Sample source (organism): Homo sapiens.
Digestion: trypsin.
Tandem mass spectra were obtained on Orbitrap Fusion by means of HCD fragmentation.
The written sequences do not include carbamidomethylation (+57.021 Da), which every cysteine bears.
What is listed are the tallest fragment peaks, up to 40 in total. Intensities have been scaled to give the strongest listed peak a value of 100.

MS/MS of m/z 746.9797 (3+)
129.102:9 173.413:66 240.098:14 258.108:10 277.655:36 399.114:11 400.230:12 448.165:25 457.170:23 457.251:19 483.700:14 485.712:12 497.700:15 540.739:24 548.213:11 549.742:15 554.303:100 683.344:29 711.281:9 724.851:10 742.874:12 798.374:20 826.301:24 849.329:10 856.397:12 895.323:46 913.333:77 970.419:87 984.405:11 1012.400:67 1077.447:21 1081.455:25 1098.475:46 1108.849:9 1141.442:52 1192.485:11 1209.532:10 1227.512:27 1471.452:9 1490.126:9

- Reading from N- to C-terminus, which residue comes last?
  Arginine, written R.

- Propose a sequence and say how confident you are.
  M[+15.9949]REDYDSVEQDGDEPGPQR, probability 0.98

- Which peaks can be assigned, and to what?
  400.230 y3, 457.251 y4, 554.303 y5, 277.655 y5²⁺, 683.344 y6, 798.374 y7, 970.419 y9, 485.712 y9²⁺, 1098.475 y10, 549.742 y10²⁺, 1227.512 y11, 548.213 b4, 711.281 b5, 826.301 b6, 913.333 b7, 457.170 b7²⁺, 1012.400 b8, 1141.442 b9, 1081.455 y10-NH3, 540.739 y10-H2O²⁺, 849.329 b7-CH4SO, 895.323 b7-H2O, 448.165 b7-H2O²⁺, 497.700 b8-H2O²⁺, 1077.447 b9-CH4SO, 984.405 a8, 240.098 int EQ-H2O, 258.108 int EQ

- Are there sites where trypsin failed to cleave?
  1; cleavage was missed after R2.

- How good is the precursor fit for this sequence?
  The m/z should be 746.9783 in theory, so the error is +1.9 ppm.

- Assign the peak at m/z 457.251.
  The ion at m/z 457.251 is y4, corresponding to the last 4 residues (GPQR), charge 1+.

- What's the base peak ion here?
  m/z 554.303 is y5: the last 5 residues (PGPQR), charge 1+.